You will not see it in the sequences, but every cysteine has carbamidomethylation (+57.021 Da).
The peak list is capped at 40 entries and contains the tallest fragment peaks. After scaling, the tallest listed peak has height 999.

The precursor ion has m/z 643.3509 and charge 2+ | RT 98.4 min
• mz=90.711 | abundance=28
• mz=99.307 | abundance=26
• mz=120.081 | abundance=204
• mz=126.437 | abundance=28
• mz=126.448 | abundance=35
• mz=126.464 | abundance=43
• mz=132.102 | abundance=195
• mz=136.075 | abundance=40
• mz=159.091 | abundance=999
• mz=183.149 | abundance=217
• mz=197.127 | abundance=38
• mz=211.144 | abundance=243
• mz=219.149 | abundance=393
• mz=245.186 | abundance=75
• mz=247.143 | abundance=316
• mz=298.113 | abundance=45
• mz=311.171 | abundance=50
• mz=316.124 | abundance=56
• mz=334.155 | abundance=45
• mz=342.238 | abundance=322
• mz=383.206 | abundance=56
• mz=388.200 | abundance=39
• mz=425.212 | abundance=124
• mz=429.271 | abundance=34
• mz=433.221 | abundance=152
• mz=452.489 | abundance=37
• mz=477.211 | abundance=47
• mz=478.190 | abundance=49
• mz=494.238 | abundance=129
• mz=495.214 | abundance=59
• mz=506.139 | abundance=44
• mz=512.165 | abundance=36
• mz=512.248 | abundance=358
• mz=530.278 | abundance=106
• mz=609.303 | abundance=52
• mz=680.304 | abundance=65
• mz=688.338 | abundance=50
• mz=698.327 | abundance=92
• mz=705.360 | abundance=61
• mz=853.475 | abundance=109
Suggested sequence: VFWPVNNSPLL, very strong, 99%
PTMs: none; Formula: C63H92N14O15; Theoretical neutral mass: 1284.6867 Da; Cleavages seen: 7 of 10; From protein: laccase (SMACR_08663, A0A8S8ZMV0); Protein positions: 298-308; Taxon: Sordaria macrospora; Observed mass: 1284.687 Da; Peptide ends: one end was not made by the enzyme; Order not fixed by the main ion series: V1-F2, V5-N7
Fragment ions:
120.081	imm. F
132.102	y(1)
159.091	imm. W
183.149	internal PL-CO
197.127	internal PV
211.144	internal PL
219.149	a(2)
245.186	y(2)
247.143	b(2)
298.113	internal NNS-H2O
311.171	internal PVN
316.124	internal NNS
334.155	internal FW
342.238	y(3)
383.206	internal WPV
425.212	internal PVNN
429.271	y(4)
433.221	b(3)
512.248	internal PVNNS
530.278	b(4)
853.475	y(8)

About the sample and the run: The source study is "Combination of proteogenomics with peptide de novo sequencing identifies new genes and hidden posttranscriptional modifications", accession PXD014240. Source species: Sordaria macrospora. The protease here was trypsin.